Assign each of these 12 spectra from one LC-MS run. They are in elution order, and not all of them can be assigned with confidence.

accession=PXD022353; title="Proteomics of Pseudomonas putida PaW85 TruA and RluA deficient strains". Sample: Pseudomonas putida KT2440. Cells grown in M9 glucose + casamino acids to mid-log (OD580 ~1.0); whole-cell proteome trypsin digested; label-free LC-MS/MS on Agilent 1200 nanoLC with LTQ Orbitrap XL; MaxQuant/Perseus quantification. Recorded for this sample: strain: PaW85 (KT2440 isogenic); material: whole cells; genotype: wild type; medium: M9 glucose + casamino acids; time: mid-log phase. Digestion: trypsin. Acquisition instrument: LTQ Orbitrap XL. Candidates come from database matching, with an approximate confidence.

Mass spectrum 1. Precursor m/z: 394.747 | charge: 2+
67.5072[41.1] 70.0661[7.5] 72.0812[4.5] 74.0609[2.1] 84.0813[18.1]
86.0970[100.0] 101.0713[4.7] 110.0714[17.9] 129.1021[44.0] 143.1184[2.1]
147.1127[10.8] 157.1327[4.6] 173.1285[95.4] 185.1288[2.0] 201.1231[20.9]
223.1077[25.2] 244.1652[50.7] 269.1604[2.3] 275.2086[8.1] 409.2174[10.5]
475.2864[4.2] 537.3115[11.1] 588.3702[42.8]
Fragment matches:
m/z 147.1127: y1 +K
m/z 275.2086: y2 +K
m/z 588.3702: y5 +AEL
m/z 201.1231: b2 +SL
m/z 129.1021: y1-H2O
m/z 173.1285: a2
m/z 244.1652: a3
m/z 157.1327: int. LA-CO
m/z 185.1288: int. LA
m/z 84.0813: immonium K-NH3
m/z 86.0970: immonium L/I
Proposed peptide: SLAELKK
How sure: 55%
Lower-ranked matches: none
Neutral mass: 787.479 Da

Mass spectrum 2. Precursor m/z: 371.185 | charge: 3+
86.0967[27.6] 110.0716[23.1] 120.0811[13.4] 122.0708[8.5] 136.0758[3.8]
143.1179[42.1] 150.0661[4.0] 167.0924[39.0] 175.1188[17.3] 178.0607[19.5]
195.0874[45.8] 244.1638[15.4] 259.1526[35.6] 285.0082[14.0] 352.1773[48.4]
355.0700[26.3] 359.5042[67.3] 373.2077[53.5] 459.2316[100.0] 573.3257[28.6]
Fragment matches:
m/z 175.1188: y1 +R
m/z 259.1526: y3(2+) +RW
m/z 373.2077: y5(2+) +LD
m/z 459.2316: y7(2+) +GD
m/z 352.1773: y8(3+) +H
m/z 195.0874: b2 +GH
m/z 167.0924: a2
m/z 86.0967: immonium L/I
m/z 110.0716: immonium H
Proposed peptide: GHGDLDRWR
How sure: 80%
Lower-ranked matches: none
Neutral mass: 1110.533 Da

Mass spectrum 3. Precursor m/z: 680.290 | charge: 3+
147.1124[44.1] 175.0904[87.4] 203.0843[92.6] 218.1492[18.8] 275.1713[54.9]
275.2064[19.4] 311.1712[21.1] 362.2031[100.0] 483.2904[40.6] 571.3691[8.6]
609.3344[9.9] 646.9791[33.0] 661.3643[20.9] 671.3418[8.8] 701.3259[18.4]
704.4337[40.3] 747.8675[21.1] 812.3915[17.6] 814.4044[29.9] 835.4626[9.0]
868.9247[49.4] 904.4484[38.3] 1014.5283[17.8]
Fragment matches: none made
Proposed peptide: no peptide assigned
Neutral mass: 2037.848 Da

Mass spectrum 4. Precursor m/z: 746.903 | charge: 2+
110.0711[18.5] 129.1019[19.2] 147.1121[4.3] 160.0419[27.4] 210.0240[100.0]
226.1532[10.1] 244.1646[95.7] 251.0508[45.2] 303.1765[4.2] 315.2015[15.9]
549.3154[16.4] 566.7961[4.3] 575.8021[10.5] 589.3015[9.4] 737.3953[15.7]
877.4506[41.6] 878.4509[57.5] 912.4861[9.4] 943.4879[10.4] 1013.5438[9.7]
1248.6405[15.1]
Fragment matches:
m/z 147.1121: y1 +K
m/z 244.1646: y2 +P
m/z 315.2015: y3 +A
m/z 549.3154: y5 +PH
m/z 912.4861: y8 +TVY
m/z 1013.5438: y9 +T
m/z 575.8021: y10(2+) +H
m/z 943.4879: b8
m/z 589.3015: b10(2+) +PH
m/z 1248.6405: b11 +A
m/z 129.1019: y1-H2O
m/z 226.1532: y2-H2O
m/z 566.7961: y10-H2O(2+)
m/z 737.3953: precursor-H2O(2+)
m/z 110.0711: immonium H
Proposed peptide: LLDHTTVYPHAPK as its M+1 isotope
How sure: 90%
Lower-ranked matches: none
PTMs: none; Calculated monoisotopic mass: 1490.7882 Da; Cleavages seen: 7 of 12; Neutral mass: 1491.791 Da (M+1 peak)

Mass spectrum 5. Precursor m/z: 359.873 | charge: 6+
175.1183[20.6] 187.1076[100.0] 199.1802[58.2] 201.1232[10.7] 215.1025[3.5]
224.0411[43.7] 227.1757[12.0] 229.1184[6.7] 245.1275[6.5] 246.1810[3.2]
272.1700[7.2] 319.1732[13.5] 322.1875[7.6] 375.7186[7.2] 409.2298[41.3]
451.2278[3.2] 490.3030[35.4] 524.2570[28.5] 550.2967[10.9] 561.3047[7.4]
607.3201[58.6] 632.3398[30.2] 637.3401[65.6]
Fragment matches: none made
Proposed peptide: unknown
Neutral mass: 2153.194 Da

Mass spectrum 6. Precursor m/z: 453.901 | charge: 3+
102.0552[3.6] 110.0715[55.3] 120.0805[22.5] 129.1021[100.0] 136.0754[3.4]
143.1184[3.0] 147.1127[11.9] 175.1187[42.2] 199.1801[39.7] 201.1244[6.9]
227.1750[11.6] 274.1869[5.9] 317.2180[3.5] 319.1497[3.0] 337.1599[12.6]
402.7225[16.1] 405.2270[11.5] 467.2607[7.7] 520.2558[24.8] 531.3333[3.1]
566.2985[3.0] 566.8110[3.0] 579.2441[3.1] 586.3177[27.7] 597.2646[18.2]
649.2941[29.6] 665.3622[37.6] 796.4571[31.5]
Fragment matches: none made
Proposed peptide: no confident match
Neutral mass: 1358.681 Da

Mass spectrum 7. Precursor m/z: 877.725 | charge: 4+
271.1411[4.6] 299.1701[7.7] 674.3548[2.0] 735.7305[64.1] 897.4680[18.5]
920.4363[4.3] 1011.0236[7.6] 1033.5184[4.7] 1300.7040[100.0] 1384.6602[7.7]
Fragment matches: none made
Proposed peptide: unidentified
Neutral mass: 3506.871 Da

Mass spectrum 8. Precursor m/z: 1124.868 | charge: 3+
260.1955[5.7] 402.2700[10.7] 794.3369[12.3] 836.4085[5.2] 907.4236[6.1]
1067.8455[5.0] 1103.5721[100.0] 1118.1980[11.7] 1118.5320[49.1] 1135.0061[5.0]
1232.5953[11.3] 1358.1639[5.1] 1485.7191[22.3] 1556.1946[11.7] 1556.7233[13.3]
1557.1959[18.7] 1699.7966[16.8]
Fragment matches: none made
Proposed peptide: not identified
Neutral mass: 3371.582 Da

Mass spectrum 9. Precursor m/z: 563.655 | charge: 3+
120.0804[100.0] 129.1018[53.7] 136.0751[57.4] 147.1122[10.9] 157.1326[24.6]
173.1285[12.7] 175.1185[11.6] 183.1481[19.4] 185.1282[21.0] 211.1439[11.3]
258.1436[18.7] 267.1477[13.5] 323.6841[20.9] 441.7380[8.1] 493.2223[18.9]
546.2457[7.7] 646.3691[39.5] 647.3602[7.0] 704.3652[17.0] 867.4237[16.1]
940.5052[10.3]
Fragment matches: none made
Proposed peptide: none found
Neutral mass: 1687.943 Da

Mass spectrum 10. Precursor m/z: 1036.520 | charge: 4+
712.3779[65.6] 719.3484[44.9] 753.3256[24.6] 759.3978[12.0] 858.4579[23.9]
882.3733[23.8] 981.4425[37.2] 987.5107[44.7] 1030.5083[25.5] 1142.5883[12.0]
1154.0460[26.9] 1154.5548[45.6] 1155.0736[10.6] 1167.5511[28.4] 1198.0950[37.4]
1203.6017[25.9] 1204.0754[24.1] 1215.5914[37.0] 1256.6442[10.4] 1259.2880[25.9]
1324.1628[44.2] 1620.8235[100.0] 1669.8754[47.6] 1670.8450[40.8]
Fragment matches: none made
Proposed peptide: no peptide assigned
Neutral mass: 4142.051 Da

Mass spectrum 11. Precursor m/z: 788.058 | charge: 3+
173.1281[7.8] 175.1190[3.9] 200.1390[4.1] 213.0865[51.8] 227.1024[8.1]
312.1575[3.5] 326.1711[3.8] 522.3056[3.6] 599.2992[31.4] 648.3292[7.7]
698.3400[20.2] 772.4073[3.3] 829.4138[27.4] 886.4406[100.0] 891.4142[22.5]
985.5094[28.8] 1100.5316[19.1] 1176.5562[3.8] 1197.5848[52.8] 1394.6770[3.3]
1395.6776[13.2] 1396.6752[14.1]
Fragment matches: none made
Proposed peptide: not identified
Neutral mass: 2361.152 Da

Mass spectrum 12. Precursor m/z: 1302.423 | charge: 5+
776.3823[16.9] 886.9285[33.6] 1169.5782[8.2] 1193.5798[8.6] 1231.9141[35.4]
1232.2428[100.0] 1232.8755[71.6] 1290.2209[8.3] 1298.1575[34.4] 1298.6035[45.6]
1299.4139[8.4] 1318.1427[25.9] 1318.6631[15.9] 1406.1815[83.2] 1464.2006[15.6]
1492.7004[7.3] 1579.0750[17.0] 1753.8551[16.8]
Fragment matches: none made
Proposed peptide: not identified
Neutral mass: 6507.079 Da